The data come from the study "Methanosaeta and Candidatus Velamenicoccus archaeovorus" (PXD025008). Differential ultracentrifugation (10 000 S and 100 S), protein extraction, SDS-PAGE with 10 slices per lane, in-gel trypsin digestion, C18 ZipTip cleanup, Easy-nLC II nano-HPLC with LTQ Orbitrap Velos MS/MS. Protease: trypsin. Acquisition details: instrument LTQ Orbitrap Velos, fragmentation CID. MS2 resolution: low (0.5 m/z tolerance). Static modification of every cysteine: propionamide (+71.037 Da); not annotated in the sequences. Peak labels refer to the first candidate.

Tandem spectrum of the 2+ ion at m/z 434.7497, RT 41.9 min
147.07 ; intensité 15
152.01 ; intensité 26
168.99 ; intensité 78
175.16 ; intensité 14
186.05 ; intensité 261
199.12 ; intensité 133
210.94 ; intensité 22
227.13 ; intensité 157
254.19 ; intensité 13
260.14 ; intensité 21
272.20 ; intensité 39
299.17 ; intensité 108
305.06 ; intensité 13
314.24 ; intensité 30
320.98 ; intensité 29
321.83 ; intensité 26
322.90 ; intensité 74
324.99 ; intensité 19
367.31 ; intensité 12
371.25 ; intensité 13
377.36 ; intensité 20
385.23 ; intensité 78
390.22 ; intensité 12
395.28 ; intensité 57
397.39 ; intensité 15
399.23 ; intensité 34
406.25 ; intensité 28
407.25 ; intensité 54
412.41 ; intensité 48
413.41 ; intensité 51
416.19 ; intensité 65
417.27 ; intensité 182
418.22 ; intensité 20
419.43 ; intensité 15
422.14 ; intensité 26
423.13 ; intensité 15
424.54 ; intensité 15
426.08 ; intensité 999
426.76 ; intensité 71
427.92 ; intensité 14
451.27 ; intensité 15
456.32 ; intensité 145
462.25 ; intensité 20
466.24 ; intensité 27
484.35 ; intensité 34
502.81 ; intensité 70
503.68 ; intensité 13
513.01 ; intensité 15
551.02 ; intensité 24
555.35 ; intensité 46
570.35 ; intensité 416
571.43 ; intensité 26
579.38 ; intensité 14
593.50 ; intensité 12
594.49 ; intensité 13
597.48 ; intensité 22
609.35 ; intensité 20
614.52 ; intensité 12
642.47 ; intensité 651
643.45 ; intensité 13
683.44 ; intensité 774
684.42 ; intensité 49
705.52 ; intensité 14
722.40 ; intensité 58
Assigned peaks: 260.14 -> y2; 407.25 -> y3; 570.35 -> y4; 683.44 -> y5; 406.25 -> y6^2; 186.05 -> b2; 299.17 -> b3; 462.25 -> b4; 609.35 -> b5; 722.40 -> b6; 168.99 -> b2-NH3; 426.08 -> parent-H2O^2; 571.43 -> y4 M+1; 684.42 -> y5 M+1
Top hit: GQIYFLK (prob. 99%)
Modifications: none; Calculated monoisotopic mass: 867.4854 Da; Mass error: -0.7 ppm; Bond coverage: 6 of 6; Stretches of unproven order: none